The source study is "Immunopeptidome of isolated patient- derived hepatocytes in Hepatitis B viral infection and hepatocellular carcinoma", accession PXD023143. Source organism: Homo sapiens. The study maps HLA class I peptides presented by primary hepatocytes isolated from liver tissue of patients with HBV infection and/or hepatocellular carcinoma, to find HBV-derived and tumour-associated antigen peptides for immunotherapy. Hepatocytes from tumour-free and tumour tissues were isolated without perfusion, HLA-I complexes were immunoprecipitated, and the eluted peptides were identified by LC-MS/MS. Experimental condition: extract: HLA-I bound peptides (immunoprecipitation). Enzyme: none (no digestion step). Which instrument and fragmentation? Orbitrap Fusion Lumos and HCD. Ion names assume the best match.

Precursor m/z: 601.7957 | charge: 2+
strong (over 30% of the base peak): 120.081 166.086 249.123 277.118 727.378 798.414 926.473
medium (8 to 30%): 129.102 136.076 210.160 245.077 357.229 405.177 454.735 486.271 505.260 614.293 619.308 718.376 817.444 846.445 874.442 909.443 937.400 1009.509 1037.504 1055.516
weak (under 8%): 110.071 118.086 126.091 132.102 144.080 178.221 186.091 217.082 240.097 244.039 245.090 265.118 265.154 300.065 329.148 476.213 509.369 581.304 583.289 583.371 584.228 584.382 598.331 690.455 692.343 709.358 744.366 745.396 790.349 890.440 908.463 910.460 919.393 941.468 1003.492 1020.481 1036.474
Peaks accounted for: Imm-F (120.081) | Imm-Y (136.076) | y1 (166.086) | a2 (249.123) | b2 (277.118) | y2 (329.148) | b3 (405.177) | y7-H2O++ (454.735) | b4 (476.213) | y4 (614.293) | y5 (727.378) | b6 (745.396) | y6 (798.414) | a7 (846.445) | b7 (874.442) | y7-H2O (908.463) | y7-NH3 (909.443) | y7 (926.473) | a8 (1009.509) | b8-NH3 (1020.481) | b8 (1037.504) | y8 (1055.516)
Peptide candidates: {"FEQALREYF": 0.99}
Theoretical neutral mass: 1201.5768 Da; Explained intensity: 68%; Backbone bonds with an ion: 8 of 8; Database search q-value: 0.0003; Protein's organism: Homo sapiens; Measured neutral mass: 1201.577 Da